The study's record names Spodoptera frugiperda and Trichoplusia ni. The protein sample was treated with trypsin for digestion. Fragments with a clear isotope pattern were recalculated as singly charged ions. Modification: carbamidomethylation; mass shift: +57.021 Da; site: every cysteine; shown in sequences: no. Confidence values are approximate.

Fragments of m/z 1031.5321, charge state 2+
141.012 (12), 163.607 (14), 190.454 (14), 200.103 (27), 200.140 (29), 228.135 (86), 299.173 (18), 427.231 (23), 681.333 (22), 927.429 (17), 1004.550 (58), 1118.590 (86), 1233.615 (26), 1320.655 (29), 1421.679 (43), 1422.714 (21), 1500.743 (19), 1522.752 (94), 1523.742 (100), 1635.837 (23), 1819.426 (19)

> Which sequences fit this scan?
NLAQITTSDNPLLNQYTR 99%

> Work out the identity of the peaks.
y5 681.333 | y8 1004.550 | y9 1118.590 | y10 1233.615 | y11 1320.655 | y13 1522.752 | y14 1635.837 | b2 228.135 | b3 299.173 | b4 427.231 | a2 200.140 | internal AQ 200.103 | y13 isotope 1523.742

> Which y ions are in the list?
y5, y8, y9, y10, y11, y13 and y14.

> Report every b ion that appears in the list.
b2, b3 and b4.

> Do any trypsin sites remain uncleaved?
Zero missed sites.

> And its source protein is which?
Kynurenine--oxoglutarate transaminase 3 isoform X1 (LOC113494548, A0A7E5VKD2, Trichoplusia ni), residues 91 to 108.